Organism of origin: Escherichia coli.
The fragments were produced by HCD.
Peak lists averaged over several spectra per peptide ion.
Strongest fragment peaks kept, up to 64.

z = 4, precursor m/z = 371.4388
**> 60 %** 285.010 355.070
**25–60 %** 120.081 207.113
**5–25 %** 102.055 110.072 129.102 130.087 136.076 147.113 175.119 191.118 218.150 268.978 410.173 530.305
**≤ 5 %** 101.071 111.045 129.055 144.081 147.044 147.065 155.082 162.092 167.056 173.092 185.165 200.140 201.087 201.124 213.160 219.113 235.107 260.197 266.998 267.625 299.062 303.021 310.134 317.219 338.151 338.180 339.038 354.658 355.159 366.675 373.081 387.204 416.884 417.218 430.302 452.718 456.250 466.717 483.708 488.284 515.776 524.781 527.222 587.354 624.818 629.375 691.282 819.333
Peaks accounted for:
* 147.113 = y1 +K
* 218.150 = y2 +A
* 317.219 = y3 +V
* 430.302 = y4 +L
* 456.250 = y8^2
* 524.781 = y9^2 +H
* 624.818 = y11^2 +AE
* 416.884 = y11^3
* 235.107 = b2 +SF
* 527.222 = b9^2
* 129.102 = y1-H2O
* 130.087 = y1-NH3
* 200.140 = y2-H2O
* 201.124 = y2-NH3
* 515.776 = y9-H2O^2
* 207.113 = a2
* 338.151 = int(AEH)
* 101.071 = immonium Q
* 102.055 = immonium E
* 110.072 = immonium H
* 120.081 = immonium F
* 417.218 = y11^3+i
Assignment: SFAEHSHEQLVAK
How sure: high, 99%
Could also be: none close
Modified residues: none | Chemical formula: C65H99N19O21 | Explained intensity: 35% | Backbone bonds with an ion: 7 of 12 | Protein match: Type I restriction enzyme EcoKI endonuclease subunit (hsdR, P08956) | Position in protein: 890-902 | Protein's organism: Escherichia coli